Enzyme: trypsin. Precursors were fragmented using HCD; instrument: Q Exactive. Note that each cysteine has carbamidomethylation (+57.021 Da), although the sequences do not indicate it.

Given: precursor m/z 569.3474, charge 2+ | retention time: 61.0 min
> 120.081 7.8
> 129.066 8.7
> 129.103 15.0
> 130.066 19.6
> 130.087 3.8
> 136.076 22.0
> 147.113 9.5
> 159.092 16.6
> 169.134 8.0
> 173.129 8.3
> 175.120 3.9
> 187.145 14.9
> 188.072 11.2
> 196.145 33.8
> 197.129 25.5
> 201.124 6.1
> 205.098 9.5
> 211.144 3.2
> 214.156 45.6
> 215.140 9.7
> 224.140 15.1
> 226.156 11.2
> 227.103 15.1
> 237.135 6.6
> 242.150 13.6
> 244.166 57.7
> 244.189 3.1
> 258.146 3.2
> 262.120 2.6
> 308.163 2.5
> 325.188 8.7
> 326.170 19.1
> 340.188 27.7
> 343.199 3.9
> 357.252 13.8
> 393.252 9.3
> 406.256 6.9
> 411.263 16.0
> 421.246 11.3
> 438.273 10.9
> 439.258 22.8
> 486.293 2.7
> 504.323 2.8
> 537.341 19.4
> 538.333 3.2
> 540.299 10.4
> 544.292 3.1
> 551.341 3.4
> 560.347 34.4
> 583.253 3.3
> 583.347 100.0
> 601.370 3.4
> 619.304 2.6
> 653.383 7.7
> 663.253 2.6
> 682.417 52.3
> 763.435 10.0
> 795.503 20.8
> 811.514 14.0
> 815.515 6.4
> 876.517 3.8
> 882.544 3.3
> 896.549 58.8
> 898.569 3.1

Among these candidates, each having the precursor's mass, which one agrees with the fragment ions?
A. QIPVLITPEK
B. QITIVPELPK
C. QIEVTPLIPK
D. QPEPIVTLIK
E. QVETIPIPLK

Choice B, QITIVPELPK. Totals of matched b and y ions: 4 for A, 10 for B, 5 for C, 1 for D and 2 for E.

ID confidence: 0.99
Peaks accounted for: y(1)-18 = 129.103; y(1)-17 = 130.087; y(1) = 147.113; internal-VP-28 = 169.134; internal-IT-28 = 187.145; internal-VP = 197.129; internal-LP = 211.144; a(2) = 214.156; internal-IT = 215.140; b(2)-18 = 224.140; y(2)-18 = 226.156; internal-PE = 227.103; b(2) = 242.150; y(2) = 244.166; b(3)-18 = 325.188; b(3)-17 = 326.170; internal-PEL = 340.188; b(3) = 343.199; y(3) = 357.252; internal-TIVP = 411.263; b(4)-18 = 438.273; b(4)-17 = 439.258; y(4) = 486.293; b(5)-18 = 537.341; precursor-18(2+) = 560.347; y(5) = 583.347; y(6) = 682.417; b(7)-18 = 763.435; y(7) = 795.503; b(8)-18 = 876.517; y(8) = 896.549